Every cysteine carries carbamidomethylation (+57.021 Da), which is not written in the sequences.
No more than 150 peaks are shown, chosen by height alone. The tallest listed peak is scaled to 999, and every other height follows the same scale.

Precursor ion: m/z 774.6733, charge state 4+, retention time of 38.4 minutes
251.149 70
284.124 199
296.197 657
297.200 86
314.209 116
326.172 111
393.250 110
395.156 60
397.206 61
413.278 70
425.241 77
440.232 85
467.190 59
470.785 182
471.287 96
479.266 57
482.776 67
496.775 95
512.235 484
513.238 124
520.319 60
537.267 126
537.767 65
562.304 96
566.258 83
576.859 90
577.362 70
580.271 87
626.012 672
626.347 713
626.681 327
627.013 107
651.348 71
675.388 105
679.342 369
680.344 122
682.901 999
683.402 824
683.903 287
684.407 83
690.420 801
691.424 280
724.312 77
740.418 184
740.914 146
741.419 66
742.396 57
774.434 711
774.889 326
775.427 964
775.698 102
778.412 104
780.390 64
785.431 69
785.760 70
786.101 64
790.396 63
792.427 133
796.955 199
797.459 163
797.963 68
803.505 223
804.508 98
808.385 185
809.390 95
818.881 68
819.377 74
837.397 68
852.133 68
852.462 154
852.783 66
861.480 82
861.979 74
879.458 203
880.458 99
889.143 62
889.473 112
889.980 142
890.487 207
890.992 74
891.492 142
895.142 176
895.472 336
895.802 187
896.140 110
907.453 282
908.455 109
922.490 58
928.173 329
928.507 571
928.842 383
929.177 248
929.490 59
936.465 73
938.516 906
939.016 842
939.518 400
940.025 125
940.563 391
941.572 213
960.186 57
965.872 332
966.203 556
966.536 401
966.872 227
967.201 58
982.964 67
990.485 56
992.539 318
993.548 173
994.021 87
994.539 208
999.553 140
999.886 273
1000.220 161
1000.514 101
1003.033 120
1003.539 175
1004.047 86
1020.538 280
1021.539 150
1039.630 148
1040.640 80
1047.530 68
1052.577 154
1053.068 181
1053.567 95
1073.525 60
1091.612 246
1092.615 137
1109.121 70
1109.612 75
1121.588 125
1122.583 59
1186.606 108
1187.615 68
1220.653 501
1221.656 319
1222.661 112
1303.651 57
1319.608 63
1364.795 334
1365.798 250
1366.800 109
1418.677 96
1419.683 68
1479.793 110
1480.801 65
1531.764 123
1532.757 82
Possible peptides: {"VTIVEAEHIVEPGELDPDLVHIPSIFVK": 0.99}
Formula: C143H227N33O43
Bond coverage: 19 of 27
Observed mass: 3094.664 Da
Stretches of unproven order: V1-I3, A6-E7, P17-D18, P23-I25, F26-K28
Peak labels:
682.90	y12 2+
938.52	y17 2+
939.02	y17 2+ iso1
683.40	y12 2+ iso1
690.42	y6
626.35	y17 3+ iso1
626.01	y17 3+
296.20	b3-H2O
1220.65	b11
512.24	internal PGELD
939.52	y17 2+ iso2
940.56	y8
895.47	y24 3+ iso1
1364.80	y12
626.68	y17 3+ iso2
1221.66	b11 iso1
992.54	b9
683.90	y12 2+ iso2
691.42	y6 iso1
1365.80	y12 iso1
1091.61	b10
803.51	y7
941.57	y8 iso1
890.49	y16 2+ iso1
879.46	b8
284.12	internal EPG
796.96	y14 2+
895.80	y24 3+ iso2
740.42	y13 2+
470.79	y8 2+
895.14	y24 3+
1003.54	y18 2+ iso1
993.55	b9 iso1
797.46	y14 2+ iso1
1052.58	y19 2+
852.46	y23 3+ iso1
1039.63	y9
740.91	y13 2+ iso1
889.98	y16 2+
891.49	y16 2+ iso3
1092.62	b10 iso1
940.03	y17 2+ iso3
513.24	internal PGELD iso1
1003.03	y18 2+
314.21	b3
1222.66	b11 iso2
326.17	internal VEP
896.14	y24 3+ iso3
393.25	y3
1366.80	y12 iso2
627.01	y17 3+ iso3
675.39	internal PDLVHI
880.46	b8 iso1
804.51	y7 iso1
471.29	y8 2+ iso1
496.78	b9 2+
576.86	y10 2+
297.20	b3-H2O iso1
1004.05	y18 2+ iso2
440.23	b8 2+
684.41	y12 2+ iso3
861.48	y15 2+
1040.64	y9 iso1
425.24	internal PDLV
890.99	y16 2+ iso2
861.98	y15 2+ iso1
785.76	y21 3+ iso1
1109.12	y20 2+
251.15	internal HI
413.28	b4
577.36	y10 2+ iso1
785.43	y21 3+
852.13	y23 3+
797.96	y14 2+ iso2
741.42	y13 2+ iso2
786.10	y21 3+ iso2
397.21	internal PGEL
520.32	y9 2+
467.19	internal EAEH
742.40	b7

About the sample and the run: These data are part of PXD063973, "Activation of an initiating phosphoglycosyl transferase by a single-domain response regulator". Species: Myxococcus xanthus DK 1622. Recorded for this sample: strain: DK1622 background; material: cells. Enzyme: trypsin. Acquisition details: instrument Orbitrap Exploris 480, fragmentation HCD.